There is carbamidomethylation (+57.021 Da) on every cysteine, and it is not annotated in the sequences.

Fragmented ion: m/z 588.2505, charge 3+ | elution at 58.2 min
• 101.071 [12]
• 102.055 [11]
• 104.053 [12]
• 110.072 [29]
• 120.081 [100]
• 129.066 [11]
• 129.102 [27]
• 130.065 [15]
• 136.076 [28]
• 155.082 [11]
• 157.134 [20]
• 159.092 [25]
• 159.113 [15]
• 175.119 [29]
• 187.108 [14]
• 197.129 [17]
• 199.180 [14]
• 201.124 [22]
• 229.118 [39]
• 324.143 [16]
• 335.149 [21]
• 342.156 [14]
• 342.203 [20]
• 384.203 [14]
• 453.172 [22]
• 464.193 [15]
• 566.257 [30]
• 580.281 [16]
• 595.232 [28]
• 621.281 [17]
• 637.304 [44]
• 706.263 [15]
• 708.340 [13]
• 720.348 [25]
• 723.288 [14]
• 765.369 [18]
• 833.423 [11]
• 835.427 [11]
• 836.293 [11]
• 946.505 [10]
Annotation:
y1 175.12
y2 335.15
y3 464.19
y4 595.23
y5 723.29
b4 453.17
b5 566.26
y5-NH3 706.26
imm(Q) 101.07
imm(E) 102.06
imm(M) 104.05
imm(H) 110.07
imm(W) 159.09
Shortlist:
1. DAHELWNSSQMECR 0.99
Modified residues: only the fixed ones
Calculated mass: 1761.7199 Da
Precursor error: +5.5 ppm
Bond coverage: 7 of 13
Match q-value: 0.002
Order taken from the database: D1-E4, W6-S9

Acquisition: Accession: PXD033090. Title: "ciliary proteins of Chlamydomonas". organism=Chlamydomonas reinhardtii. Sample details: strain: 21gr (CC-1690, mt+); genotype: wild type; material: cilia. enzyme=trypsin. These are HCD spectra acquired on Q Exactive HF.